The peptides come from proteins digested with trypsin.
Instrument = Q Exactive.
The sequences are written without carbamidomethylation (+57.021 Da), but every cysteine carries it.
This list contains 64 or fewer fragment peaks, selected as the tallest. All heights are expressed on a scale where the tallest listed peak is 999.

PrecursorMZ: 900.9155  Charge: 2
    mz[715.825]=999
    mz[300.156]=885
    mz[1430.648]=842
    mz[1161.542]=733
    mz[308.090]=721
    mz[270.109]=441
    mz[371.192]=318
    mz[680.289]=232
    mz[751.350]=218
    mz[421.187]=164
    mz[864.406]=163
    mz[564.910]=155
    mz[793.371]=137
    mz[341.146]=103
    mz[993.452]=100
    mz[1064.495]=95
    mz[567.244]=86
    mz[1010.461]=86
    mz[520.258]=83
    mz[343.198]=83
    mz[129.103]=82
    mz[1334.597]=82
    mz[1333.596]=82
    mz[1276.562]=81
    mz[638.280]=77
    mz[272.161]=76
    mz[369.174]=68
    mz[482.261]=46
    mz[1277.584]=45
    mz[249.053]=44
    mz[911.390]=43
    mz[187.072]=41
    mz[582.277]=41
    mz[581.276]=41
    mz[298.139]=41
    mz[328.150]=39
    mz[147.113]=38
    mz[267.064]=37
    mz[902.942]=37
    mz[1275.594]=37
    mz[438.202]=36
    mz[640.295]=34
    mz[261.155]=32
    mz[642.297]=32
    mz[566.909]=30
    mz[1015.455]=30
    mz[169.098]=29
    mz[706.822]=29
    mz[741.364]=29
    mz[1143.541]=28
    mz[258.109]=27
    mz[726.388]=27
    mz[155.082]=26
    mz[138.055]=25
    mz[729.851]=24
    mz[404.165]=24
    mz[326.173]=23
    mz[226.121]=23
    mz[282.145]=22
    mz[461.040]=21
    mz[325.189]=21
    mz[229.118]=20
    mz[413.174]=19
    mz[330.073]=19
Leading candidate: ADLAPGDPAEALCVCNK, firm, 99%
Modified residues: only the fixed ones
Molecular formula: C74H121N21O27S2
Monoisotopic mass: 1799.8182 Da
Bonds covered: 15 of 16
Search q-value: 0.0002
Measured neutral mass: 1799.816 Da
Order not fixed by the main ion series: A1-D2
Peaks accounted for: 715.83 [y13^2]; 300.16 [b3]; 1430.65 [y13]; 1161.54 [y10]; 270.11 [PGD internal]; 371.19 [b4]; 680.29 [y5]; 751.35 [y14^2]; 421.19 [y3]; 864.41 [y7]; 793.37 [y6]; 341.15 [APGD internal]; 993.45 [y8]; 1064.50 [y9]; 567.24 [PGDPAE internal]; 520.26 [y4]; 343.20 [a4]; 129.10 [y1-18]; 1334.60 [y12 13C]; 1333.60 [y12]; 1276.56 [y11]; 272.16 [a3]; 482.26 [PAEAL internal]; 187.07 [b2]; 581.28 [y10^2]; 298.14 [PAE internal]; 147.11 [y1]; 438.20 [PGDPA internal]; 640.30 [b7]; 261.16 [y2]; 642.30 [PAEALC internal]; 169.10 [AP internal]; 706.82 [y13-18^2]; 1143.54 [y10-18]; 155.08 [PG internal]; 404.17 [y3-17]; 226.12 [APG internal]; 282.15 [b3-18]; 229.12 [DL internal]